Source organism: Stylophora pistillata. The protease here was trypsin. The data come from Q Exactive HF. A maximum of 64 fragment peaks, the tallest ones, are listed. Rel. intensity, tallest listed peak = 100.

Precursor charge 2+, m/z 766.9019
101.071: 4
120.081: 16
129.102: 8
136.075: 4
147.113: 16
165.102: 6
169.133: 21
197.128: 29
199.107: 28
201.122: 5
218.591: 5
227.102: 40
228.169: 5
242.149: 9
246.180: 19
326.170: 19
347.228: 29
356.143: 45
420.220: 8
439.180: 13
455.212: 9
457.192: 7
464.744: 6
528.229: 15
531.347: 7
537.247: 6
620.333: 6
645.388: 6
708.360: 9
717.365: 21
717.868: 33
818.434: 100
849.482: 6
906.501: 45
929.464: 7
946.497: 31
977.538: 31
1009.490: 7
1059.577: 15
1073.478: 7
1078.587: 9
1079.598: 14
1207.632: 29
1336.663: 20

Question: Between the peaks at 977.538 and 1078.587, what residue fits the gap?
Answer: gap=101.049; residue=threonine (T); residue mass=101.048

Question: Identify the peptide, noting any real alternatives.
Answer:
* VPEETAGGFNAITVK (prob. 99%)

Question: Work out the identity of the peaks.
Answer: 120.081 -> immonium F | 129.102 -> y_1-H2O | 147.113 -> y_1 | 169.133 -> a_2 | 197.128 -> b_2 | 199.107 -> internal-PE-CO | 201.122 -> internal-TV | 227.102 -> internal-PE | 228.169 -> y_2-H2O | 246.180 -> y_2 | 326.170 -> b_3 | 347.228 -> y_3 | 356.143 -> internal-PEE | 455.212 -> b_4 | 457.192 -> internal-PEET | 528.229 -> internal-PEETA | 531.347 -> y_5 | 645.388 -> y_6 | 708.360 -> y_14-H2O^2 | 717.365 -> y_14^2 | 717.868 -> y_14^2 M+1 | 849.482 -> y_8 | 906.501 -> y_9 | 977.538 -> y_10 | 1073.478 -> b_11 | 1078.587 -> y_11 | 1207.632 -> y_12 | 1336.663 -> y_13

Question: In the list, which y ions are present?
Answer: y1, y2, y3, y5, y6, y8, y9, y10, y11, y12, y13 and y14.

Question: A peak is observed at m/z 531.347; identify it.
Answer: m/z 531.347: y_5, the last 5 residues (AITVK), charge 1+.

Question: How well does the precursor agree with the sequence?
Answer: The m/z should be 766.9014 in theory, so the error is +0.7 ppm.

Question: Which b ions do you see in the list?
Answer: b2, b3, b4 and b11.